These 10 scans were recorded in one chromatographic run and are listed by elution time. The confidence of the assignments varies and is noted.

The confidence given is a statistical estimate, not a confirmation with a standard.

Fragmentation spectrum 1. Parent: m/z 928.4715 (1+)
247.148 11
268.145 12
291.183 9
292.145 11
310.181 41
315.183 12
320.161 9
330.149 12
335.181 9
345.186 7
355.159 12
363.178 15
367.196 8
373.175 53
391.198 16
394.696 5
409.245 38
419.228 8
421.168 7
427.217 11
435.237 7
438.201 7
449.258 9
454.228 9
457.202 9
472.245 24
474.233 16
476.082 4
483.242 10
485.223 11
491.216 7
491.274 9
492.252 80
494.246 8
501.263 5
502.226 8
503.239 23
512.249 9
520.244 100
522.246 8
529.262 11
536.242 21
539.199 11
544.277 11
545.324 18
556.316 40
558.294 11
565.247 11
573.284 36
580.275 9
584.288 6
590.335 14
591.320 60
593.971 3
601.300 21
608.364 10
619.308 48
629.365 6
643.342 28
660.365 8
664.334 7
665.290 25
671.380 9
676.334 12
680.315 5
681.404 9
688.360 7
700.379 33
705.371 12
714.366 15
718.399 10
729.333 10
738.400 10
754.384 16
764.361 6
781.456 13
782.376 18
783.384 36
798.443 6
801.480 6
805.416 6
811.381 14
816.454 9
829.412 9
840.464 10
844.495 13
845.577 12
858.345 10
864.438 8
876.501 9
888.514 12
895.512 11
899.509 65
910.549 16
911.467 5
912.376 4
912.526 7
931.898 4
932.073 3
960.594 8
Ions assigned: 310.181 [y2 +YK]; 409.245 [y3 +V]; 556.316 [y4 +F]; 643.342 [y5 +S]; 700.379 [y6 +G]; 829.412 [y7 +E]; 373.175 [b4]; 520.244 [b5 +F]; 619.308 [b6 +V]; 782.376 [b7 +Y]; 355.159 [b4-H2O]; 502.226 [b5-H2O]; 601.300 [b6-H2O]; 764.361 [b7-H2O]; 492.252 [a5]; 591.320 [a6]; 754.384 [a7]; 911.467 [p-NH3]; 391.198 [int(GSFV)]; 421.168 [int(EGSF)]
Proposed sequence: VEGSFVYK (prob. 0.90)

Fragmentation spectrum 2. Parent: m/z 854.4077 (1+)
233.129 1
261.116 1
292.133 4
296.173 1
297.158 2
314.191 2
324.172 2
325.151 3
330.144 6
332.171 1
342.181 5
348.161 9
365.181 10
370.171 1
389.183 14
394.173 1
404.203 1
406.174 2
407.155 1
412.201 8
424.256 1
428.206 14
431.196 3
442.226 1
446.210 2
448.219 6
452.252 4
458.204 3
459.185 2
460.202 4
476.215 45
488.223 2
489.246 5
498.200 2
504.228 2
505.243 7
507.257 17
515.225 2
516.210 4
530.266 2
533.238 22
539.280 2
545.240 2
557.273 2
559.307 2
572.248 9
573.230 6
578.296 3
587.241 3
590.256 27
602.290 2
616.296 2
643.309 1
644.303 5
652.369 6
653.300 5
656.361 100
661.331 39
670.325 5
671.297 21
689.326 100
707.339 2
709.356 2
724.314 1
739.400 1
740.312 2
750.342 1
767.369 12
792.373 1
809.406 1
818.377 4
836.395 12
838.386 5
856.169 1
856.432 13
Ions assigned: 507.257 [y5]; 670.325 [y6 +Y]; 767.369 [y7 +P]; 348.161 [b3 +SPY]; 476.215 [b4 +Q]; 533.238 [b5 +G]; 590.256 [b6 +G]; 689.326 [b7 +V]; 653.300 [y6-NH3]; 750.342 [y7-NH3]; 458.204 [b4-H2O]; 459.185 [b4-NH3]; 515.225 [b5-H2O]; 516.210 [b5-NH3]; 572.248 [b6-H2O]; 573.230 [b6-NH3]; 448.219 [a4]; 505.243 [a5]; 661.331 [a7]; 836.395 [p-H2O]; 292.133 [int(YQ)]; 342.181 [int(QGGV)]; 389.183 [int(PYQ)]; 406.174 [int(YQGG)]; 446.210 [int(PYQG)]; 602.290 [int(PYQGGV)]
Proposed sequence: SPYQGGVF (prob. 0.99)

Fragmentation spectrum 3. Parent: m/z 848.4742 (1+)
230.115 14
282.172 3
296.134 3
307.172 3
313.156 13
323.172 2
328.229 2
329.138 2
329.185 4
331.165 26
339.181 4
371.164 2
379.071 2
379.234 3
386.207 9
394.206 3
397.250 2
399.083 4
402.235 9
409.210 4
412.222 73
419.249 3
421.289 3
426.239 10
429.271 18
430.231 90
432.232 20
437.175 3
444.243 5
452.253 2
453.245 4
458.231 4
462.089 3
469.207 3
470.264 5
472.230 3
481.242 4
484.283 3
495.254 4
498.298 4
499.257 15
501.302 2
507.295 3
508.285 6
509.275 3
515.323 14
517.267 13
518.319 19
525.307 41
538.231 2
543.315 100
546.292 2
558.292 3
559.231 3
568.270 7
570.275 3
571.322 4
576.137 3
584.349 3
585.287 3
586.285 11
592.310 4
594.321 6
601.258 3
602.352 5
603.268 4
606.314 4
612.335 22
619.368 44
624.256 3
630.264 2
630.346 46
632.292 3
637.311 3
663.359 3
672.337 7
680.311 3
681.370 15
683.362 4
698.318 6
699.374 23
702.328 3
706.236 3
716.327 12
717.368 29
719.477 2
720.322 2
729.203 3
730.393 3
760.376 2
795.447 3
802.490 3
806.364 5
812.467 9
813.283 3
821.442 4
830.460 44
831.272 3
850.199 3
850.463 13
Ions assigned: 419.249 [y4]; 518.319 [y5 +V]; 619.368 [y6 +T]; 230.115 [b2 +TQ]; 331.165 [b3 +T]; 430.231 [b4 +V]; 543.315 [b5 +I]; 630.346 [b6 +S]; 730.393 [y7-NH3]; 412.222 [b4-H2O]; 525.307 [b5-H2O]; 612.335 [b6-H2O]; 699.374 [b7-H2O]; 402.235 [a4]; 515.323 [a5]; 602.352 [a6]; 830.460 [p-H2O]; 329.185 [int(QTV)]
Proposed sequence: TQTVISSI (prob. 0.99)

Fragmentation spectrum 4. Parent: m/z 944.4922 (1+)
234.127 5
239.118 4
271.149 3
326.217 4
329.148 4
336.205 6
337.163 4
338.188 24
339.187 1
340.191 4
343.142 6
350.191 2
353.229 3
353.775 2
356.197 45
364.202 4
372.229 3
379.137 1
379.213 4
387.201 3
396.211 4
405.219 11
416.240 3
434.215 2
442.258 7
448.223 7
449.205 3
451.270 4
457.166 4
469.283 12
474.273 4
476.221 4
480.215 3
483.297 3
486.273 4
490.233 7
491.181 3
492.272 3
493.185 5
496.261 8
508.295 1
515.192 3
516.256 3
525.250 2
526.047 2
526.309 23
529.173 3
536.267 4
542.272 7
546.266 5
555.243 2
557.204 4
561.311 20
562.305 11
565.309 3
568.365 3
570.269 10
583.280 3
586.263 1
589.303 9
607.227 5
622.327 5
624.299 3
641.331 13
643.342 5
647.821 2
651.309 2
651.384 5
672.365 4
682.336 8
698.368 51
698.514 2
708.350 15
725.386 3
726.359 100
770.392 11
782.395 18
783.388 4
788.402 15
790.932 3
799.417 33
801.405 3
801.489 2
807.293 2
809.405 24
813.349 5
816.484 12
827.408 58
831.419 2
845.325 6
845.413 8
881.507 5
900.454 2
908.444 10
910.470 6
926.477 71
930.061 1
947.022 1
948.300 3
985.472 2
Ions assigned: 356.197 [y3 +HTV]; 469.283 [y4 +L]; 526.309 [y5 +G]; 641.331 [y6 +D]; 788.402 [y7 +F]; 476.221 [b5]; 589.303 [b6 +L]; 726.359 [b7 +H]; 827.408 [b8 +T]; 338.188 [y3-H2O]; 451.270 [y4-H2O]; 508.295 [y5-H2O]; 770.392 [y7-H2O]; 708.350 [b7-H2O]; 809.405 [b8-H2O]; 448.223 [a5]; 561.311 [a6]; 698.368 [a7]; 799.417 [a8]; 926.477 [p-H2O]; 239.118 [int(HT)]; 339.187 [y3-H2O+i]; 562.305 [a6+i]
Proposed sequence: GVFDGLHTV (prob. 0.99)

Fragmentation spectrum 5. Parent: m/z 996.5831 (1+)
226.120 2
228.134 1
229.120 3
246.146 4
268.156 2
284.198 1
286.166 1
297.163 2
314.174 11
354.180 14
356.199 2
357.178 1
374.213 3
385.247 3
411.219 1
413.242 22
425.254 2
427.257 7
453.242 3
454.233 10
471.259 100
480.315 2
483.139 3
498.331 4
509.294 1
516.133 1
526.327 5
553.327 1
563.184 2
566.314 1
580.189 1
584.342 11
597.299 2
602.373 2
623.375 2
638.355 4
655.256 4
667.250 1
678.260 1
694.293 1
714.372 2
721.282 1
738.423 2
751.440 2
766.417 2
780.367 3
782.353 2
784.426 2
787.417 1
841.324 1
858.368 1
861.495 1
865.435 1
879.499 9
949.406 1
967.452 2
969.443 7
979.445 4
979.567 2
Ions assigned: 246.146 [y2 +QV]; 471.259 [y4 +PQ]; 584.342 [y5 +I]; 784.426 [y7 +AE]; 284.198 [b3 +VLA]; 413.242 [b4 +E]; 526.327 [b5 +I]; 623.375 [b6 +P]; 751.440 [b7 +Q]; 879.499 [b8 +Q]; 228.134 [y2-H2O]; 356.199 [y3-H2O]; 453.242 [y4-H2O]; 454.233 [y4-NH3]; 766.417 [y7-H2O]; 861.495 [b8-H2O]; 385.247 [a4]; 498.331 [a5]; 226.120 [int(PQ)]; 314.174 [int(LAE)]; 354.180 [int(PQQ)]; 427.257 [int(LAEI)]
Proposed sequence: VLAEIPQQV (prob. 0.50) or VLAELPQQV (prob. 0.50)
These differ only by I and L, which have the same mass.

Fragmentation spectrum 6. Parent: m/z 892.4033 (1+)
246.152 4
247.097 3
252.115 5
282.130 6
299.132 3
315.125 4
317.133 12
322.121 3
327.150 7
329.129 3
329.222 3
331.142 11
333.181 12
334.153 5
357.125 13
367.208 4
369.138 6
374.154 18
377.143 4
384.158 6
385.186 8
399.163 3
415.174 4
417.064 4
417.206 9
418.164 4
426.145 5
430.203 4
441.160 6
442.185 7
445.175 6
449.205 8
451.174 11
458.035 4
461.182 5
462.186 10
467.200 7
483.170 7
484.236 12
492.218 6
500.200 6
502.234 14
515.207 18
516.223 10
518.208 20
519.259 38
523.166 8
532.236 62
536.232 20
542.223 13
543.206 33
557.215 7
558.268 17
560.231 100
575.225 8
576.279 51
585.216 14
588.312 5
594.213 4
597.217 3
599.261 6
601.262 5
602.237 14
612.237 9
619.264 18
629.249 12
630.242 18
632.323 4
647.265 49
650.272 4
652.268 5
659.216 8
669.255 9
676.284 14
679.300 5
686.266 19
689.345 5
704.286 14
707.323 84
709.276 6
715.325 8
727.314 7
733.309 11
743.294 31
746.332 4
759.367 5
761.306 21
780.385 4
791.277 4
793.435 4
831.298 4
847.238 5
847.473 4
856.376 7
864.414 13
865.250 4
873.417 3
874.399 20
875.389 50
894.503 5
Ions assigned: 246.152 [y3 +GGL]; 333.181 [y4 +S]; 519.259 [y5 +W]; 576.279 [y6 +G]; 707.323 [y7 +M]; 317.133 [b3 +GQM]; 374.154 [b4 +G]; 560.231 [b5 +W]; 647.265 [b6 +S]; 704.286 [b7 +G]; 761.306 [b8 +G]; 558.268 [y6-H2O]; 357.125 [b4-NH3]; 542.223 [b5-H2O]; 543.206 [b5-NH3]; 629.249 [b6-H2O]; 630.242 [b6-NH3]; 686.266 [b7-H2O]; 743.294 [b8-H2O]; 532.236 [a5]; 619.264 [a6]; 676.284 [a7]; 733.309 [a8]; 874.399 [p-H2O]; 875.389 [p-NH3]; 331.142 [int(GWS)]; 462.186 [int(MGWS)]
Proposed sequence: GQMGWSGGL (prob. 0.99)

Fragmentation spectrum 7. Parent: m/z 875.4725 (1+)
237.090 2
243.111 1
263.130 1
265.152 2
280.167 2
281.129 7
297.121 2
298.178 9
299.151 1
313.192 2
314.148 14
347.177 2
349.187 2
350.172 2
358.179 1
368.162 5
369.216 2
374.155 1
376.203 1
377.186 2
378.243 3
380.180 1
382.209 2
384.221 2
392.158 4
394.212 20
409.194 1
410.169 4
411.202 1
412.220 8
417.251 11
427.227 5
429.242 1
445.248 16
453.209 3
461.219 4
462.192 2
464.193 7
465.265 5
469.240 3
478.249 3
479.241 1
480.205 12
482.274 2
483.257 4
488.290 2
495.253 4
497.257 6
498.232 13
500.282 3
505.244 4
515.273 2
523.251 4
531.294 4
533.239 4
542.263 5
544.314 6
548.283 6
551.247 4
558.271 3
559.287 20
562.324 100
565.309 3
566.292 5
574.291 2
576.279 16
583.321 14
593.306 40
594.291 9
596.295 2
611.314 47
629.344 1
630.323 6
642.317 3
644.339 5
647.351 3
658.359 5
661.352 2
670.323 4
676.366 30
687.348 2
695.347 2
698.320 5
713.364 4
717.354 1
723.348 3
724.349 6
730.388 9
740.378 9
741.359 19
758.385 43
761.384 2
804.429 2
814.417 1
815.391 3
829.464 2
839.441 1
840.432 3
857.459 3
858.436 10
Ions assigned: 265.152 [y2 +FV]; 378.243 [y3 +L]; 465.265 [y4 +S]; 562.324 [y5 +P]; 676.366 [y6 +N]; 804.429 [y7 +Q]; 314.148 [b3 +AQN]; 411.202 [b4 +P]; 498.232 [b5 +S]; 611.314 [b6 +L]; 758.385 [b7 +F]; 544.314 [y5-H2O]; 658.359 [y6-H2O]; 593.306 [b6-H2O]; 594.291 [b6-NH3]; 740.378 [b7-H2O]; 741.359 [b7-NH3]; 583.321 [a6]; 730.388 [a7]; 857.459 [p-H2O]; 858.436 [p-NH3]; 243.111 [int(QN)]; 280.167 [int(PSL-H2O)]; 298.178 [int(PSL)]; 412.220 [int(NPSL)]; 445.248 [int(PSLF)]
Proposed sequence: AQNPSLFV (prob. 0.99)

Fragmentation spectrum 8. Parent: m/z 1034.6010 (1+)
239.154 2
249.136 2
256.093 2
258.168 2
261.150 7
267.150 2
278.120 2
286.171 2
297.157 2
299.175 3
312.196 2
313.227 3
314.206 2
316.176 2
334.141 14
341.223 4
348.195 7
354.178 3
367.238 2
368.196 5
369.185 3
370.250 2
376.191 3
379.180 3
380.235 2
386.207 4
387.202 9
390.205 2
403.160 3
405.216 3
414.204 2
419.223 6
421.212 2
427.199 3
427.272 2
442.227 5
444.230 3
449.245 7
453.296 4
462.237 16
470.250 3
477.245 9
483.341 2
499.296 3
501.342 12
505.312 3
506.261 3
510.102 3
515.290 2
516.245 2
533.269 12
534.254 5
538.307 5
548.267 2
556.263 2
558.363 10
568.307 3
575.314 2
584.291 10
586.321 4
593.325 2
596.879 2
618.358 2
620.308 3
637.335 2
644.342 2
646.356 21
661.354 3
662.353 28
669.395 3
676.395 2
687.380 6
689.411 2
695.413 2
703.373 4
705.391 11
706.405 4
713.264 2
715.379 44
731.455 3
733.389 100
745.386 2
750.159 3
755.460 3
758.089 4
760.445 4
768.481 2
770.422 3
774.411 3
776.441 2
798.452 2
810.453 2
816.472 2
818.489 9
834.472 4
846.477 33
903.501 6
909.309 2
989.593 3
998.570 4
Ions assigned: 501.342 [y5]; 558.363 [y6 +G]; 834.472 [y8 +FE]; 348.195 [b3 +SLF]; 477.245 [b4 +E]; 534.254 [b5 +G]; 662.353 [b6 +K]; 733.389 [b7 +A]; 846.477 [b8 +L]; 903.501 [b9 +G]; 669.395 [y7-H2O]; 816.472 [y8-H2O]; 516.245 [b5-H2O]; 644.342 [b6-H2O]; 715.379 [b7-H2O]; 449.245 [a4]; 506.261 [a5]; 705.391 [a7]; 818.489 [a8]; 313.227 [int(KAL)]; 334.141 [int(FEG)]; 370.250 [int(GKAL)]; 386.207 [int(EGKA)]; 390.205 [int(LFE)]; 462.237 [int(FEGK)]; 706.405 [a7+i]
Proposed sequence: SLFEGKALGL (prob. 0.99)

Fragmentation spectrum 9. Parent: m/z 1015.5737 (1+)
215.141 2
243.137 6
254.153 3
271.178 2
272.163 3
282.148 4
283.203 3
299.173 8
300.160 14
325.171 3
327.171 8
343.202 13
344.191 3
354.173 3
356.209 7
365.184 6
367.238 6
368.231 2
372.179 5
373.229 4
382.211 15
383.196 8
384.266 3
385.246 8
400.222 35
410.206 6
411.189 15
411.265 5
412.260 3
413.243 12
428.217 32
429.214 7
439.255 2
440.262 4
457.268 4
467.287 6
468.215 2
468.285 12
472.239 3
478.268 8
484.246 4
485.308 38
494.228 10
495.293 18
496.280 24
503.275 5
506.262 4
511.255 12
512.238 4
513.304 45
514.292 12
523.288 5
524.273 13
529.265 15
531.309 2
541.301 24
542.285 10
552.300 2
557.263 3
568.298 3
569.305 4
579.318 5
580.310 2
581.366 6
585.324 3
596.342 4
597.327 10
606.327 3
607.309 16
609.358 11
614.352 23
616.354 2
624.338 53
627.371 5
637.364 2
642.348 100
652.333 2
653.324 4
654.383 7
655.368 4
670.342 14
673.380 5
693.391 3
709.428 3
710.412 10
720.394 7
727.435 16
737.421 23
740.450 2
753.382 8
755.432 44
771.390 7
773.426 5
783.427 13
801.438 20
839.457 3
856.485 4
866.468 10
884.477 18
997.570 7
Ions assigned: 503.275 [y4]; 616.354 [y5 +L]; 673.380 [y6 +G]; 801.438 [y7 +Q]; 215.141 [b2 +TL]; 343.202 [b3 +Q]; 400.222 [b4 +G]; 513.304 [b5 +L]; 642.348 [b6 +E]; 755.432 [b7 +I]; 884.477 [b8 +E]; 243.137 [y2-H2O]; 655.368 [y6-H2O]; 783.427 [y7-H2O]; 382.211 [b4-H2O]; 383.196 [b4-NH3]; 495.293 [b5-H2O]; 496.280 [b5-NH3]; 624.338 [b6-H2O]; 737.421 [b7-H2O]; 866.468 [b8-H2O]; 485.308 [a5]; 614.352 [a6]; 727.435 [a7]; 856.485 [a8]; 997.570 [p-H2O]; 282.148 [int(GLE-H2O)]; 299.173 [int(LQG)]; 300.160 [int(GLE)]; 354.173 [int(EIE-H2O)]; 372.179 [int(EIE)]; 412.260 [int(LQGL)]; 413.243 [int(GLEI)]; 428.217 [int(QGLE)]; 429.214 [int(QGLE)+i]
Proposed sequence: TLQGLEIEL (prob. 0.99)

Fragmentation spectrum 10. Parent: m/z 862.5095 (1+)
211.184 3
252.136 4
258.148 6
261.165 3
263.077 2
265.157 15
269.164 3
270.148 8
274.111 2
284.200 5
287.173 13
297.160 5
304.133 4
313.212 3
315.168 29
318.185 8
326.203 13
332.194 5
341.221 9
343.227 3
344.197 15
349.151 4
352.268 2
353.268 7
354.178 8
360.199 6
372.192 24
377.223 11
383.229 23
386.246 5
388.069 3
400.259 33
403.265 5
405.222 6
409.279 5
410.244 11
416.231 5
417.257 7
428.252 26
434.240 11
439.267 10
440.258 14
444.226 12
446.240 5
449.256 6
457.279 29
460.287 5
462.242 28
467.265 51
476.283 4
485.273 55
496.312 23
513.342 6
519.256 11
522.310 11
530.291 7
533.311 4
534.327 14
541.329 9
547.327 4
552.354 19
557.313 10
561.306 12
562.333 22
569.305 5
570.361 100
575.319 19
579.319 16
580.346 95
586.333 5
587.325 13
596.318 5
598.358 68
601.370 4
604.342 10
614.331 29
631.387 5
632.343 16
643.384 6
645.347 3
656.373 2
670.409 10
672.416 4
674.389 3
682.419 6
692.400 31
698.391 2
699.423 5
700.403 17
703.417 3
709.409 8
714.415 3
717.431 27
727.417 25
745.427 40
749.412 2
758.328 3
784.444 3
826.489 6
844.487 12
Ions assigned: 265.157 [y2 +FV]; 579.319 [y6]; 692.400 [y7 +L]; 284.200 [b3 +GLL]; 341.221 [b4 +G]; 428.252 [b5 +S]; 485.273 [b6 +G]; 598.358 [b7 +L]; 745.427 [b8 +F]; 417.257 [y4-H2O]; 561.306 [y6-H2O]; 674.389 [y7-H2O]; 410.244 [b5-H2O]; 467.265 [b6-H2O]; 580.346 [b7-H2O]; 727.417 [b8-H2O]; 400.259 [a5]; 457.279 [a6]; 570.361 [a7]; 717.431 [a8]; 844.487 [p-H2O]; 258.148 [int(LGS)]; 315.168 [int(LGSG)]; 318.185 [int(GLF)]; 405.222 [int(SGLF)]
Proposed sequence: GLLGSGLFV (prob. 0.99)

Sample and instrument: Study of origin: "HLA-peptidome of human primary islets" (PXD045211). The specimen is from Homo sapiens. Sample details: material: pancreatic islets; clinical group: non-diabetic donor; treatment: none (untreated); extract: HLA class I-bound peptides (W6/32 immunoprecipitation). Digestion protocol: none (no protease). Acquisition was done on timsTOF SCP.